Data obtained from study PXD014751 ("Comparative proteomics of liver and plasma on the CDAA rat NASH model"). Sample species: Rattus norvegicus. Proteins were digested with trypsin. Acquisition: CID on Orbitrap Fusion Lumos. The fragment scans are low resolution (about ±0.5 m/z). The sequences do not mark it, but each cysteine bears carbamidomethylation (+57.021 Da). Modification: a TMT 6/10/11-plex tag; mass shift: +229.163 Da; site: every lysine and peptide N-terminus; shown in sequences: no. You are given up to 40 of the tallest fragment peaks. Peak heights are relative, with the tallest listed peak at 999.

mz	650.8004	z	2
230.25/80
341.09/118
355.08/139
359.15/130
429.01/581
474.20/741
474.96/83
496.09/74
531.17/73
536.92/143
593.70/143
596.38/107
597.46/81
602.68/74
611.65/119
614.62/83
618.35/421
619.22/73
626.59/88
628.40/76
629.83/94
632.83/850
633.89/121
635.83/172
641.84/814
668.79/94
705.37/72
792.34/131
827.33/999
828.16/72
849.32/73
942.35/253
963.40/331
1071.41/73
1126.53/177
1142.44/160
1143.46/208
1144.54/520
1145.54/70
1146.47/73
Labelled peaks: [(596.38, "y5"), (827.33, "y8"), (942.35, "y9"), (359.15, "b1"), (474.20, "b2"), (531.17, "b3"), (618.35, "b4"), (705.37, "b5"), (792.34, "b6"), (849.32, "b7"), (963.40, "b8"), (1126.53, "b9"), (641.84, "parent-H2O 2+"), (619.22, "b4 M+1"), (828.16, "y8 M+1")]
What it could be:
  EDGSSSGNYR: very high
Formula: C49[13C]4H82N15[15N]O22
Monoisotopic mass: 1299.5894 Da
Explained intensity: 51%
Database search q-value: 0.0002